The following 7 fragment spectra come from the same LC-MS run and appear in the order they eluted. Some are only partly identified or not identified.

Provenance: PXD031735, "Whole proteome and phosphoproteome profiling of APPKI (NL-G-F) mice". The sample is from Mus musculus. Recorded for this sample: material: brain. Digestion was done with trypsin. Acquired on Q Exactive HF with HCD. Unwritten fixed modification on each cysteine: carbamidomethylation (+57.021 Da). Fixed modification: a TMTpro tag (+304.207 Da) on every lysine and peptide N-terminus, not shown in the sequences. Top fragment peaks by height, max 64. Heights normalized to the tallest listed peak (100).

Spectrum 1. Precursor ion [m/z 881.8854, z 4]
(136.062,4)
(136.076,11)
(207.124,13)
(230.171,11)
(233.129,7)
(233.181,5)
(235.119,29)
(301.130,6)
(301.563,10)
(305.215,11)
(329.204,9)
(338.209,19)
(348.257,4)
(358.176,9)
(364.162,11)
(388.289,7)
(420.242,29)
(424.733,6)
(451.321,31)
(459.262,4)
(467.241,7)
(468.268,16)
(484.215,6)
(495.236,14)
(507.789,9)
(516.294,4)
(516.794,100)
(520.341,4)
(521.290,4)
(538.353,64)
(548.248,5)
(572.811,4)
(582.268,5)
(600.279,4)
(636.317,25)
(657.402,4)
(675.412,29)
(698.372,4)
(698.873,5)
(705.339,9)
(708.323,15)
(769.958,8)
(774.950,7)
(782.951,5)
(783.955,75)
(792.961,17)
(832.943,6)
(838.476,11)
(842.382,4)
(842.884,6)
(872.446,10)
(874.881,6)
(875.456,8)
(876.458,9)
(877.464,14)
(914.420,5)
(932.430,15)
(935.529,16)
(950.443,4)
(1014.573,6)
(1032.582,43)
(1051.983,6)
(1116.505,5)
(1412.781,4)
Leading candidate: DTDSTGS[Phospho]PDRDGM[Oxidation]QPS[Phospho]PHEPPYHSK picked at isotope +2 - weak, 40%; or DTDS[Phospho]TGSPDRDGM[Oxidation]QPS[Phospho]PHEPPYHSK picked at isotope +2 - very weak, 35%; or DTDST[Phospho]GSPDRDGM[Oxidation]QPS[Phospho]PHEPPYHSK picked at isotope +2 - very weak, 10%
Peak identities for the leading candidate: 136.076 immonium Y, 207.124 internal-PH-CO, 235.119 internal-PH, 301.130 internal-YH, 305.215 intact tag, 329.204 y3-H2O^2, 338.209 y3^2, 358.176 internal-PPY, 364.162 internal-PHE, 420.242 b1, 451.321 y1, 459.262 y5-H2O^2, 468.268 y5^2, 484.215 internal-PDRD, 495.236 internal-PPYH, 507.789 y6-H2O^2, 516.794 y6^2, 520.341 y2-H2O, 521.290 b2, 538.353 y2, 582.268 internal-PPYHS, 636.317 b3, 657.402 y3-H2O, 675.412 y3, 698.372 y9^2, 698.873 y9^2+i, 705.339 b4-H2O, 838.476 y4, 935.529 y5, 950.443 b7-H3PO4, 1014.573 y6-H2O, 1032.582 y6

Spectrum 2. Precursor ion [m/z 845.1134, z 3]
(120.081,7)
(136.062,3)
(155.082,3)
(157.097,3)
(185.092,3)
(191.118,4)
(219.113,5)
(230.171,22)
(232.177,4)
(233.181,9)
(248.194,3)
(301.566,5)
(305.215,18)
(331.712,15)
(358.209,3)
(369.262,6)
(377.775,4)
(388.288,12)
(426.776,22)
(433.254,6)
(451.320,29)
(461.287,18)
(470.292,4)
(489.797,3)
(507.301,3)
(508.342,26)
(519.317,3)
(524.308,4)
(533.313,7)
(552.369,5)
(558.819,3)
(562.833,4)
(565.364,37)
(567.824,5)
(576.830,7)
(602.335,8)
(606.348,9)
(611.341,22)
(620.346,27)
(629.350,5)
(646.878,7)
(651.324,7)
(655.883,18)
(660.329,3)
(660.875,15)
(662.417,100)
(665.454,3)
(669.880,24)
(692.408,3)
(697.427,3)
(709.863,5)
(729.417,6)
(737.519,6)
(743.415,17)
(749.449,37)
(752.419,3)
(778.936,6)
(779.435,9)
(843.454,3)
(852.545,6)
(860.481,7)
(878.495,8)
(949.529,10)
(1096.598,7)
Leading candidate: KDS[Phospho]GSSSVFAESPGGK picked at isotope +1 - strong, 90%; or KDSGS[Phospho]SSVFAESPGGK picked at isotope +1 - very weak, 10%
Peak identities for the leading candidate: 120.081 immonium F, 155.082 internal-PG, 157.097 internal-SP-CO, 185.092 internal-SP, 191.118 internal-FA-CO, 219.113 internal-FA, 305.215 intact tag, 331.712 y4^2, 369.262 b1^2, 426.776 b2^2, 451.320 y1, 461.287 b3-H3PO4^2, 489.797 b4-H3PO4^2, 508.342 y2, 533.313 b5-H3PO4^2, 565.364 y3, 576.830 b6-H3PO4^2, 620.346 b7-H3PO4^2, 660.329 b7-H2O^2, 662.417 y4, 669.880 b8-H3PO4^2, 709.863 b8-H2O^2, 737.519 b1, 743.415 b9-H3PO4^2, 749.449 y5, 778.936 b10-H3PO4^2, 779.435 b10-H3PO4^2+i, 843.454 b11-H3PO4^2, 852.545 b2, 860.481 y6-H2O, 878.495 y6, 949.529 y7, 1096.598 y8

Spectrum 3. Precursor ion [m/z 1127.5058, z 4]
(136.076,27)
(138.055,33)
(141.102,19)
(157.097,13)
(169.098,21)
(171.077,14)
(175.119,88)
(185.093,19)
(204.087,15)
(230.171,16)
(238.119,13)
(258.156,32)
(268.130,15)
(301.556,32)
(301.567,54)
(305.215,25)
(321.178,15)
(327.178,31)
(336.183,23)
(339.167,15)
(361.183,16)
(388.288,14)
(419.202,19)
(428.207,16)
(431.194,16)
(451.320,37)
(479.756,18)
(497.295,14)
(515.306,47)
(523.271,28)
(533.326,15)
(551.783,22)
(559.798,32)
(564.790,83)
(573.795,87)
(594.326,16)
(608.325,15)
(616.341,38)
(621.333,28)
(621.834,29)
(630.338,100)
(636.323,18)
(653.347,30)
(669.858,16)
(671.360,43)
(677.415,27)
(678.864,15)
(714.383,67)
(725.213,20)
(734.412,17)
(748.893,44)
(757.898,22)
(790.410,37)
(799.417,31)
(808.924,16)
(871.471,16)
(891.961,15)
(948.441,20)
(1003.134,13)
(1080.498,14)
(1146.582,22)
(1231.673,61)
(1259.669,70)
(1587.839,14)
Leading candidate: SRGEHSSTLPASTPS[Phospho]YTSGTSPTSLSSLEEDSDSS[Phospho]PSRR picked at isotope +2 - weak, 50%; or SRGEHSSTLPASTPSY[Phospho]TSGTSPTSLSSLEEDSDSS[Phospho]PSRR picked at isotope +2 - very weak, 35%
Peak identities for the leading candidate: 136.076 immonium Y, 141.102 internal-PA-CO, 157.097 internal-SP-CO, 169.098 internal-PA, 175.119 y1, 185.093 internal-SP, 258.156 y4^2, 305.215 intact tag, 336.183 y6-H3PO4^2, 479.756 b6^2, 497.295 y4-H2O, 515.306 y4, 523.271 b7^2, 564.790 b8-H2O^2, 573.795 b8^2, 621.333 b9-H2O^2, 621.834 b9-H2O^2+i, 630.338 b9^2, 669.858 b10-H2O^2, 671.360 y6-H3PO4, 678.864 b10^2, 714.383 b11^2, 734.412 b4, 748.893 b12-H2O^2, 757.898 b12^2, 799.417 b13-H2O^2, 871.471 b5, 1146.582 b8, 1231.673 a9, 1259.669 b9

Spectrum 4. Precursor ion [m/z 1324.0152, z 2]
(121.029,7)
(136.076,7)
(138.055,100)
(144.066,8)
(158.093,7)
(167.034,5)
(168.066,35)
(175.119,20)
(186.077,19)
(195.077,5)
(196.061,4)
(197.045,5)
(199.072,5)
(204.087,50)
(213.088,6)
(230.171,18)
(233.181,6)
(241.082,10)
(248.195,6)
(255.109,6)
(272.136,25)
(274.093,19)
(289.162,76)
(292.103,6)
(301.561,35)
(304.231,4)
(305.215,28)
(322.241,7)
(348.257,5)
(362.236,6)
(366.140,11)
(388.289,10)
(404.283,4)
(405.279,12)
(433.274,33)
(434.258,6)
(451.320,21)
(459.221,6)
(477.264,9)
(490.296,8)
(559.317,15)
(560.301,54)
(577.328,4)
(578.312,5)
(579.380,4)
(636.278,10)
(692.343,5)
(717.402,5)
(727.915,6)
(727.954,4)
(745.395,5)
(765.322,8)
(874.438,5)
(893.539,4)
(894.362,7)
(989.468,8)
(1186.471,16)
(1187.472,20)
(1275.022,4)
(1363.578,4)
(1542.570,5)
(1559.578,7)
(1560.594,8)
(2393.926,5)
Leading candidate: QGS[Phospho]WEDEEDYEEEMTDNR picked at isotope +1 - very strong, 99%
Peak identities: 136.076 immonium Y, 158.093 y1-NH3, 175.119 y1, 272.136 y2-NH3, 289.162 y2, 305.215 intact tag, 405.279 a1, 433.274 b1, 490.296 b2, 559.317 b3-H3PO4, 636.278 y5, 745.395 b4-H3PO4, 765.322 y6, 874.438 b5-H3PO4, 894.362 y7, 989.468 b6-H3PO4, 1186.471 y9, 1187.472 y9+i, 1542.570 y12-NH3, 1559.578 y12, 1560.594 y12+i

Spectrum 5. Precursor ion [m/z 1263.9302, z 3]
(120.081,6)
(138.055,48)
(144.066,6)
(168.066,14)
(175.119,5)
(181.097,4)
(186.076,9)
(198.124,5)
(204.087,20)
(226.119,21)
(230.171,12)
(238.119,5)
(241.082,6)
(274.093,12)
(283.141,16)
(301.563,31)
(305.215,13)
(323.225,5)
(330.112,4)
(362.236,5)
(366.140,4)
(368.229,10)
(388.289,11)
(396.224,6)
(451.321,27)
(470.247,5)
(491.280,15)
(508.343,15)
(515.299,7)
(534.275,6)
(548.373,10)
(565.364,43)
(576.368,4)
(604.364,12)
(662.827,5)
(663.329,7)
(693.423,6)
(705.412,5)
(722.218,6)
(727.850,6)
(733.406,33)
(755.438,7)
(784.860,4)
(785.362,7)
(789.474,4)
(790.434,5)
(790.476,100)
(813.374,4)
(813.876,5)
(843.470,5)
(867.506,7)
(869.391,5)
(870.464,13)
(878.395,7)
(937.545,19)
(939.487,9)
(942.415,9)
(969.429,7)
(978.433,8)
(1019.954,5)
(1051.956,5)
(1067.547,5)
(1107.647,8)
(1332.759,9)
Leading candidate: GELEHS[Phospho]QQEEDGEEAM[Oxidation]VGTPQGLFPQGGK picked at isotope +1 - very strong, 99%
Peak identities: 120.081 immonium F, 198.124 internal-PQ-CO, 226.119 internal-PQ, 283.141 internal-PQG, 305.215 intact tag, 362.236 b1, 396.224 internal-PQGL, 451.321 y1, 470.247 b6-H3PO4^2, 491.280 b2, 508.343 y2, 534.275 b7-H3PO4^2, 565.364 y3, 576.368 a3, 604.364 b3, 662.827 b9-H3PO4^2, 663.329 b9-H3PO4^2+i, 693.423 y4, 705.412 a4, 733.406 b4, 784.860 b11-H3PO4^2, 785.362 b11-H3PO4^2+i, 790.476 y5, 813.374 b12-H3PO4^2, 813.876 b12-H3PO4^2+i, 870.464 b5, 937.545 y6, 939.487 b6-H3PO4, 942.415 b14-H3PO4^2, 1067.547 b7-H3PO4, 1107.647 y8, 1332.759 y10

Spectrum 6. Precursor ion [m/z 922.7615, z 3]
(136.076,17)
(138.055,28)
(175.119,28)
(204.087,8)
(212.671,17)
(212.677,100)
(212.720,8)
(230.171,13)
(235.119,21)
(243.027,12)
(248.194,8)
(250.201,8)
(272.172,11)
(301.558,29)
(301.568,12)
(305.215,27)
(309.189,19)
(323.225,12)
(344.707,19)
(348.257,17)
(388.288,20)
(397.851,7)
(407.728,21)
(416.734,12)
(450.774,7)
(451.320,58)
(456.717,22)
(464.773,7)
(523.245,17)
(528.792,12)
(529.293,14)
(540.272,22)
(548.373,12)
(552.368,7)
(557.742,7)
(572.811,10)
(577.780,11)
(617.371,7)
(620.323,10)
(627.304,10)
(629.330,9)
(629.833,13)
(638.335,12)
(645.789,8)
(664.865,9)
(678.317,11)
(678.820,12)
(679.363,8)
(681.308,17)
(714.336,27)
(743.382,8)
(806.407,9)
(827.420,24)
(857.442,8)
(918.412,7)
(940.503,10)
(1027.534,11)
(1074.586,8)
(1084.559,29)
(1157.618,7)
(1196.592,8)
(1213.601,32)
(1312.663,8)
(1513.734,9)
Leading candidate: RSS[Phospho]AGS[Phospho]LESNVEGSIISSPHMR picked at isotope +1 - moderate, 65%; or RS[Phospho]SAGS[Phospho]LESNVEGSIISSPHMR picked at isotope +1 - very weak, 25%
Peak identities for the leading candidate: 175.119 y1, 305.215 intact tag, 309.189 b3-H3PO4^2, 344.707 b4-H3PO4^2, 456.717 b6-H3PO4^2, 523.245 y4-NH3, 540.272 y4, 577.780 b8-H3PO4^2, 617.371 b3-H3PO4, 627.304 y5, 678.317 b10-H3PO4^2, 678.820 b10-H3PO4^2+i, 714.336 y6, 827.420 y7, 940.503 y8, 1027.534 y9, 1084.559 y10, 1213.601 y11, 1312.663 y12, 1513.734 y14

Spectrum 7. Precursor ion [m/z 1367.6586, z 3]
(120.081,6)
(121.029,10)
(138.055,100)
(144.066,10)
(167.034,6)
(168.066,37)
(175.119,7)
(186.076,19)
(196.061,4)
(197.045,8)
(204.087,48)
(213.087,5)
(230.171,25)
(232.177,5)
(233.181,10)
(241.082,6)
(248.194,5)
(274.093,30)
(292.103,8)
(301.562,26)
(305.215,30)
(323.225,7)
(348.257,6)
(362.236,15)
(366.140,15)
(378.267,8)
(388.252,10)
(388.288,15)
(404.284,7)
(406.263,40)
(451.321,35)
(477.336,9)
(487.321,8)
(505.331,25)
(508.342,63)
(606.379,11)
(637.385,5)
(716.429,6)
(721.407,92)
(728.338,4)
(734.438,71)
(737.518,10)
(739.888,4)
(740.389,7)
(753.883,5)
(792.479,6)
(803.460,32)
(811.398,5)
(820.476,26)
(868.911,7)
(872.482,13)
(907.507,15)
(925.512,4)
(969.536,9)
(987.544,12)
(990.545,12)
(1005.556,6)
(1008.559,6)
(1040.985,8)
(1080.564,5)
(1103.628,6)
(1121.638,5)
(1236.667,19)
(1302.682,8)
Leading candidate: TVTDVSTIDGNAAELVSGRPLS[Phospho]DTTEPSS[Phospho]PEGK picked at isotope +2 - very weak, 20%; or TVTDVSTIDGNAAELVSGRPLSDT[Phospho]TEPSS[Phospho]PEGK picked at isotope +2 - very weak, 20%; or TVTDVSTIDGNAAELVS[Phospho]GRPLSDTTEPSS[Phospho]PEGK picked at isotope +2 - very weak, 15%; or TVTDVSTIDGNAAELVSGRPLSDTT[Phospho]EPSS[Phospho]PEGK picked at isotope +2 - very weak, 15%
Peak identities for the leading candidate: 305.215 intact tag, 378.267 a1, 406.263 b1, 451.321 y1, 477.336 a2, 487.321 b2-H2O, 505.331 b2, 508.342 y2, 606.379 b3, 637.385 y3, 716.429 y4-H2O, 721.407 b4, 734.438 y4, 792.479 a5, 803.460 y5-H3PO4, 820.476 b5, 907.507 b6, 987.544 y7-H3PO4, 990.545 b7-H2O, 1008.559 b7, 1103.628 b8-H2O, 1121.638 b8, 1236.667 b9